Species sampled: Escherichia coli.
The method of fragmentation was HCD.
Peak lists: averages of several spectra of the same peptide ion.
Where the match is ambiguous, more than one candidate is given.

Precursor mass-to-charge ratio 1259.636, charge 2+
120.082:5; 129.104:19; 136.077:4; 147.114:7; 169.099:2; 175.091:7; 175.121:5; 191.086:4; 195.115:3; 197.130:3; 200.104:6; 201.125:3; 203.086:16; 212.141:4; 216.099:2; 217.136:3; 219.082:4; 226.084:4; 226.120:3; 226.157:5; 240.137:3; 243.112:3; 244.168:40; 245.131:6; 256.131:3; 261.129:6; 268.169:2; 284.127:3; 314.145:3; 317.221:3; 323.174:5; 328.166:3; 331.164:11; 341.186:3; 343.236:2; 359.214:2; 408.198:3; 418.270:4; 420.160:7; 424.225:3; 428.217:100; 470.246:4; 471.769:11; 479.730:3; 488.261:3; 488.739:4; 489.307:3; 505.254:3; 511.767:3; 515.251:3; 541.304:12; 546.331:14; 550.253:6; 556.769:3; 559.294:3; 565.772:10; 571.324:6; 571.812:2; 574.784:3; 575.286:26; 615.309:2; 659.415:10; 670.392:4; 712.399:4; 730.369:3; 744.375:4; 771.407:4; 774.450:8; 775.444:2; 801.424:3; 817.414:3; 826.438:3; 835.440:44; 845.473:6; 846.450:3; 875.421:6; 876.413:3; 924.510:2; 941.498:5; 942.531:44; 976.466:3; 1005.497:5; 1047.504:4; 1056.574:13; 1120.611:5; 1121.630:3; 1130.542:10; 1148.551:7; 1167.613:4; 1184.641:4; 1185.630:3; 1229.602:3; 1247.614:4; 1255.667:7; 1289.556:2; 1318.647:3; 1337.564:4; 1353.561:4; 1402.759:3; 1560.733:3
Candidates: {"KMVEAGQM[Oxidation]TATVAQNPADIGATGLK": "fairly confident, 85%", "KMVEAGQMTATVAQNP[Oxidation]ADIGATGLK": "doubtful, 10%"}
Chemical formula: C105H180N30O37S2 | Protein match: D-allose-binding periplasmic protein (alsB, P39265) | Protein positions: 257-281
Matched peaks (first sequence): {"y1-H2O": 129.104, "y1": 147.114, "int. PAD": 284.127, "int. AQN": 314.145, "y3": 317.221, "b3": 359.214, "y4": 418.270, "b4-H2O": 470.246, "b4": 488.261, "y5": 489.307, "y6": 546.331, "b5": 559.294, "y7": 659.415, "b7": 744.375, "y8": 774.450, "y8 iso1": 775.444, "y9": 845.473, "y10-H2O": 924.510, "y10": 942.531, "y11": 1056.574, "y12-NH3": 1167.613, "y12": 1184.641, "y12 iso1": 1185.630, "y13": 1255.667}